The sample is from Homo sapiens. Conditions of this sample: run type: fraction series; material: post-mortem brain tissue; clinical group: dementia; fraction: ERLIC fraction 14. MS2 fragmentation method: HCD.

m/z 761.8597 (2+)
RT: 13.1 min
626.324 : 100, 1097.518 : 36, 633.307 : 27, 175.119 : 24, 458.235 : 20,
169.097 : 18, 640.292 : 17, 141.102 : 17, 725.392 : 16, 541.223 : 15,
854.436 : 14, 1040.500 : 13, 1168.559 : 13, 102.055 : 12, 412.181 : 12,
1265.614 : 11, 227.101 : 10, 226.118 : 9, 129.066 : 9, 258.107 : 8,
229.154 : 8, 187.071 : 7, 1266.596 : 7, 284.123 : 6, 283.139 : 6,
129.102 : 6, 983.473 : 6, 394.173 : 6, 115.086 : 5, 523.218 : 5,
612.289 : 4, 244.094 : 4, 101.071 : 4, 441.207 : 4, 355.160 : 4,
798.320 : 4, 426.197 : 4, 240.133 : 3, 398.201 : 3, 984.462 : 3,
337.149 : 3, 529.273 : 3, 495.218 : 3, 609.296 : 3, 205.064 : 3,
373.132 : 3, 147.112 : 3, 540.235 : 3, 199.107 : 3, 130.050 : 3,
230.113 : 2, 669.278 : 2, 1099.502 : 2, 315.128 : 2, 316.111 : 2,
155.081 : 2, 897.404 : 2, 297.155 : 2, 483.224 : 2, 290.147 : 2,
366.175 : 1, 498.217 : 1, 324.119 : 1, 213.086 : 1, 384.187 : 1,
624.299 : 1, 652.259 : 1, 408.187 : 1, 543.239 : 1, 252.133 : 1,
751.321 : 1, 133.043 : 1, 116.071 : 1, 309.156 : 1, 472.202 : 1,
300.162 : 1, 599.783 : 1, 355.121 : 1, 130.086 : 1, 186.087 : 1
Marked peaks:
  101.071 a2
  102.055 imm(E)
  129.066 b2
  141.102 internal PA-CO
  169.097 internal PA
  175.119 y1
  186.087 internal AGG
  187.071 internal GE
  199.107 internal EP-CO
  226.118 internal PAG
  227.101 internal EP
  230.113 a3
  240.133 internal APA
  244.094 internal GGE
  258.107 b3
  283.139 internal PAGG
  284.123 internal GEP
  290.147 y2
  315.128 internal AGGE
  316.111 internal GEE
  337.149 b4-H2O
  355.160 b4
  373.132 internal GGEE
  398.201 a5
  408.187 b5-H2O
  412.181 internal PAGGE
  426.197 b5
  441.207 y4-NH3
  458.235 y4
  483.224 b6
  529.273 y5
  540.235 b7
  541.223 internal PAGGEE
  609.296 y6-NH3
  624.299 y13-H2O^2
  626.324 y6
  633.307 y13^2
  669.278 b8
  725.392 y7
  798.320 b9
  854.436 y8
  897.404 b10
  983.473 y9
  1040.500 y10
  1097.518 y11
  1168.559 y12
  1265.614 y13
Possible identities:
1. AGEPAGGEEVPAPADR	very high, 99%
Monoisotopic mass: 1521.7059 Da
Precursor error: -0.7 ppm
Bonds covered: 13 of 15
From protein: APC membrane recruitment protein 2 (AMER2, Q8N7J2)
Location: 260-275
Protein's organism: Homo sapiens
Measured neutral mass: 1521.705 Da
Stretches of unproven order: A1-G2, P13-A14